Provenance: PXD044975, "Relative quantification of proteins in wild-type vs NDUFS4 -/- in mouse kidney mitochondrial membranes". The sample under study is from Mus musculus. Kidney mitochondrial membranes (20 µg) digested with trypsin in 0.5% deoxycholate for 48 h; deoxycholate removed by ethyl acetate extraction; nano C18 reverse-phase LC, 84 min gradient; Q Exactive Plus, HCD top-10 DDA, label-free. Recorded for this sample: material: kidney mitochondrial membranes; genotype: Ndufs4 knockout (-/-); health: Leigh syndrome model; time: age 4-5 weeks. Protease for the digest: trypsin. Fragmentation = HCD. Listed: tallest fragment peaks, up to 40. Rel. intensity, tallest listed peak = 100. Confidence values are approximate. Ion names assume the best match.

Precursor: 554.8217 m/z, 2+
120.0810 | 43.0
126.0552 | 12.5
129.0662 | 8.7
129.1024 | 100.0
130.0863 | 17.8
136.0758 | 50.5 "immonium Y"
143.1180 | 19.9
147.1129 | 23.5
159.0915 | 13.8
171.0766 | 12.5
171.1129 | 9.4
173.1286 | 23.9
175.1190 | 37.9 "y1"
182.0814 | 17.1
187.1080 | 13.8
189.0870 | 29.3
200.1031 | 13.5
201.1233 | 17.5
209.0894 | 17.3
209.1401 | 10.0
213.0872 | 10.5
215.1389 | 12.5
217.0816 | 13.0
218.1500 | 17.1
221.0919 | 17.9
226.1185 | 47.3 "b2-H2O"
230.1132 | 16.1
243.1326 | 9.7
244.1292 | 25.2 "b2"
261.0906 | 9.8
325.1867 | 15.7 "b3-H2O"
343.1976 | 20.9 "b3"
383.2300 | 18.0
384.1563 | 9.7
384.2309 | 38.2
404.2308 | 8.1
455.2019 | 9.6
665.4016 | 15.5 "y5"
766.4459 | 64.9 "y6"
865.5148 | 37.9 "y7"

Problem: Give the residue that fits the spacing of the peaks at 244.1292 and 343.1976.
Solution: Spacing 99.0684 -> valine (V), residue mass 99.0684.

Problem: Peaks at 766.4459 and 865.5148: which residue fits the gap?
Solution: Gap 99.0689: valine (V), residue mass 99.0684.

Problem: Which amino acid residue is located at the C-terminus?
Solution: Arginine, i.e. R.

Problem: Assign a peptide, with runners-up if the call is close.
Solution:
#1 DKVTYTLLR: 99%

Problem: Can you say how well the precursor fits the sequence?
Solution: From the calculated m/z, 554.8217, an error of 0.0 ppm follows.